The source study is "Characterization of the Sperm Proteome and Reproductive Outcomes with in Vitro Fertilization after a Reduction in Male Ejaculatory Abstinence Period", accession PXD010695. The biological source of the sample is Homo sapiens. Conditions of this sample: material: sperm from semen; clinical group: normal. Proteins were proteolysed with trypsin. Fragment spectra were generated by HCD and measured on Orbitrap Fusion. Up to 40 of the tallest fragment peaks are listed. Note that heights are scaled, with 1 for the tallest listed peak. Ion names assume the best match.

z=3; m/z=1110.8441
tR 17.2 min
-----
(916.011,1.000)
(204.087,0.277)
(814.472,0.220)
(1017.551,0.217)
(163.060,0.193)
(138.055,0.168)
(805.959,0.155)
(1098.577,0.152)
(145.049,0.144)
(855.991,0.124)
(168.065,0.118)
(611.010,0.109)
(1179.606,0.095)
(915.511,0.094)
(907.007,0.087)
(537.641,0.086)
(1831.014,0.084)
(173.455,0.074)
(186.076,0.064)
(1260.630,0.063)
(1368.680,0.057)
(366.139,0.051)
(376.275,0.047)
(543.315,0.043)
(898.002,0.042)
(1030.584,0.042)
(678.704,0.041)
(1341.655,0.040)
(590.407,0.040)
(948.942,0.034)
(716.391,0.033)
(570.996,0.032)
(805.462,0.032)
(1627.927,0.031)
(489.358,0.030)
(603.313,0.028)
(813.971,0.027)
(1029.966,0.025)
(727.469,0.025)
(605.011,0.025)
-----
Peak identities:
376.275  y(1)
489.358  y(2)
590.407  y(3)
727.469  y(4)
603.313  b(3)
716.391  b(4)
138.055  HexNAc fragment
168.065  HexNAc-2H2O
186.076  HexNAc-H2O
204.087  HexNAc
366.139  HexHexNAc
543.315  Y0^3
611.010  Y1^3
678.704  Y2^3
814.472  Y0^2
916.011  Y1^2
1017.551  Y2^2
1098.577  Y3^2
1179.606  Y4^2
1260.630  Y5^2
1627.927  Y0
1831.014  Y1
Candidate sequences:
  (tmt)-NMQIAN(HexNAc2Hex8)HTLK(tmt)	high
Chemical formula: C129[13C]8H230N20[15N]2O69S | Calculated mass: 3329.5095 Da | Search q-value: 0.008 | Protein's organism: Homo sapiens | Residues whose order the peaks leave open: N1-Q3, A5-N6